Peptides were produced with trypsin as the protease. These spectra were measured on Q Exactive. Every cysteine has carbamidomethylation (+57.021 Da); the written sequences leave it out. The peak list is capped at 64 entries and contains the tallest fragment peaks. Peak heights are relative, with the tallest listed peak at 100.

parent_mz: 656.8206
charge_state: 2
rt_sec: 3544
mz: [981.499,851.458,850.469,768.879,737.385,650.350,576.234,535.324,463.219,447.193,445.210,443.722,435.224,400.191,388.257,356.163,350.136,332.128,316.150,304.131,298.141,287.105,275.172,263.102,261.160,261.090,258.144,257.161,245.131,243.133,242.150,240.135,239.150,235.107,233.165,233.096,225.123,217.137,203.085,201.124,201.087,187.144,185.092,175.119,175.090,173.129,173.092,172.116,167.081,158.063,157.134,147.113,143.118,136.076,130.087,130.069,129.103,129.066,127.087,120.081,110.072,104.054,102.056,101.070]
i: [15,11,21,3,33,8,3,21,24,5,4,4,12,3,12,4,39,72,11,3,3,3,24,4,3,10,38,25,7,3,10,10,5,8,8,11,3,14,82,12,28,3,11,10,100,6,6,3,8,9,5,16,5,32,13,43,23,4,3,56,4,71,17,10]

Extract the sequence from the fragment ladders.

Converting the precursor at m/z 656.8206 (2+) to neutral mass gives 1311.627 Da.

Reading the y ions from the C-terminus, with water plus a proton (19.018) as the start:
y1 147.113: +128.095 = K
y2 275.172: +128.059 = Q
y3 388.257: +113.085 = L/I
y4 535.324: +147.067 = F
y5 650.350: +115.026 = D
y6 737.385: +87.035 = S
y7 850.469: +113.084 = L/I
End of the y ladder to MH+: 462.16 = a stretch that the mass alone does not identify

The b series goes from the N-terminus, and its starting value is a proton (1.007):
b2 203.085: +202.078 = possibly A + M, or D + S, or T + T
b3 332.128: +129.043 = E

Between the cleavages of b 332.128 and y 850.469, by the precursor mass: 131.04 = M

The steps fix [gap 202.078]EMLSDFLQK, where a mass stands for residues that they leave open. L stands for leucine or isoleucine, which have the same mass.

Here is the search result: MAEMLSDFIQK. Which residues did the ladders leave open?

MA weighs 202.078, for the gap of 202.078.
The peptide's calculated mass is 1311.620 Da.

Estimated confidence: confident, 99%
Ions assigned: 175.090 a2, 203.085 b2, 332.128 b3, 104.054 immonium M, 120.081 immonium F, 350.136 int(SDF), 258.144 y2-17, 737.385 y6, 201.087 int(AE), 257.161 y2-18, 275.172 y2, 463.219 int(LSDF), 129.103 y1-18, 850.469 y7, 535.324 y4, 102.056 immonium E, 147.113 y1, 217.137 int(ML-28), 130.087 y1-17, 388.257 y3, 201.124 int(LS), 233.096 int(EM-28), 316.150 int(LSD), 261.090 int(EM), 242.150 int(IQ), 101.070 immonium Q, 233.165 int(FI-28), 235.107 int(DF-28), 650.350 y5, 245.131 int(ML), 173.129 int(LS-28), 173.092 int(AE-28), 447.193 int(MLSD), 263.102 int(DF), 445.210 int(AEML), 298.141 int(LSD-18), 261.160 int(FI), 304.131 a3